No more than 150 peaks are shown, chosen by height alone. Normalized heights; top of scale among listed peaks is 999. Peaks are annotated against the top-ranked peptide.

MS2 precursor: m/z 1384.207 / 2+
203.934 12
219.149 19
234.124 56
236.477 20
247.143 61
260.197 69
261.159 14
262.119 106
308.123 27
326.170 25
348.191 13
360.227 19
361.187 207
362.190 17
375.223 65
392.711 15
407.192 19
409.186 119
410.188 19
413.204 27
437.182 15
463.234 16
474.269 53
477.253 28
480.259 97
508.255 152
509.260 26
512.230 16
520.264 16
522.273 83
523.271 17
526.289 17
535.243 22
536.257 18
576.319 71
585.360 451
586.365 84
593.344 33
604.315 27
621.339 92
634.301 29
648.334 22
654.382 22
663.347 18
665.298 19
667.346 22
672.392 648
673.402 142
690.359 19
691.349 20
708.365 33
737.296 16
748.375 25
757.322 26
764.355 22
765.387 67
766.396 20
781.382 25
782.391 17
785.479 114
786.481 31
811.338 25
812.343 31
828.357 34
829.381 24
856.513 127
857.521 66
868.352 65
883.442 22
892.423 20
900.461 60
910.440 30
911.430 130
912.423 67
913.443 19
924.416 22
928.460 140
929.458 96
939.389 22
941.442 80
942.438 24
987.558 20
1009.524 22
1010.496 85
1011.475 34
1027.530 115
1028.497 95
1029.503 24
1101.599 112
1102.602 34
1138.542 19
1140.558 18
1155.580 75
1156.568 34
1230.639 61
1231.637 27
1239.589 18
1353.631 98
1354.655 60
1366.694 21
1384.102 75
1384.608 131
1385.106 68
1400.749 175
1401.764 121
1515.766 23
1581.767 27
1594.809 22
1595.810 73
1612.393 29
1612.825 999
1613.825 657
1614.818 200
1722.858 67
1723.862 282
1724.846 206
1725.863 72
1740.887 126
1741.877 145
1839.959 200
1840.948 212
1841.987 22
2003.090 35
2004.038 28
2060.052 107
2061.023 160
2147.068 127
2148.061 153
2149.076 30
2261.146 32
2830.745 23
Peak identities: 219.149 (a(2)+); 234.124 (FN-CO internal); 247.143 (b(2)+); 260.197 (y(2)+); 261.159 (FL internal); 262.119 (FN internal); 308.123 (SGY internal); 326.170 (PID internal); 348.191 (FLS internal); 361.187 (b(3)+); 362.190 (b(3)+ 13C); 375.223 (y(3)+); 407.192 (SGYV internal); 409.186 (FNF internal); 410.188 (FNF internal 13C); 413.204 (SPID internal); 480.259 (a(4)+); 508.255 (b(4)+); 509.260 (b(4)+ 13C); 522.273 (FNFL internal); 585.360 (y(5)+); 586.365 (y(5)+ 13C); 593.344 (a(5)+); 604.315 (b(5)-NH3+); 621.339 (b(5)+); 654.382 (y(6)-H2O+); 672.392 (y(6)+); 673.402 (y(6)+ 13C); 690.359 (b(6)-H2O+); 691.349 (b(6)-NH3+); 708.365 (b(6)+); 748.375 (b(7)-NH3+); 765.387 (b(7)+); 766.396 (b(7)+ 13C); 785.479 (y(7)+); 786.481 (y(7)+ 13C); 856.513 (y(8)+); 857.521 (y(8)+ 13C); 900.461 (a(8)+); 910.440 (b(8)-H2O+); 911.430 (b(8)-NH3+); 928.460 (b(8)+); 929.458 (b(8)+ 13C); 987.558 (y(9)+); 1009.524 (b(9)-H2O+); 1010.496 (b(9)-NH3+); 1027.530 (b(9)+); 1101.599 (y(10)+); 1102.602 (y(10)+ 13C); 1138.542 (b(10)-NH3+); 1155.580 (b(10)+); 1230.639 (y(11)+); 1231.637 (y(11)+ 13C); 1400.749 (y(13)+); 1401.764 (y(13)+ 13C); 1515.766 (y(14)+); 1594.809 (y(15)-H2O+); 1595.810 (y(15)-NH3+); 1612.825 (y(15)+); 1613.825 (y(15)+ 13C); 1614.818 (y(15)+ 13C2); 1722.858 (y(16)-H2O+); 1723.862 (y(16)-NH3+); 1740.887 (y(16)+); 1741.877 (y(16)+ 13C); 1839.959 (y(17)+); 1840.948 (y(17)+ 13C); 2060.052 (y(19)+); 2147.068 (y(20)+); 2148.061 (y(20)+ 13C); 2149.076 (y(20)+ 13C2)
Peptide candidates:
1) VFNFLSGYVQPDGLENMAISPIDLK	99%
Mods: none; Theoretical neutral mass: 2766.3939 Da; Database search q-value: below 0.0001; Precursor neutral mass: 2766.399 Da; Stretches of unproven order: V1-F2, G13-L14, P21-I22, L24-K25

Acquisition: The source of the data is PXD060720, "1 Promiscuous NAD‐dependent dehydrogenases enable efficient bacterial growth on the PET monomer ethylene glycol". Material from Paracoccus denitrificans SD1 was analysed. The sample: material: cells. Enzyme used for proteolysis: trypsin. Fragmentation by HCD; spectra measured on Orbitrap Exploris 480.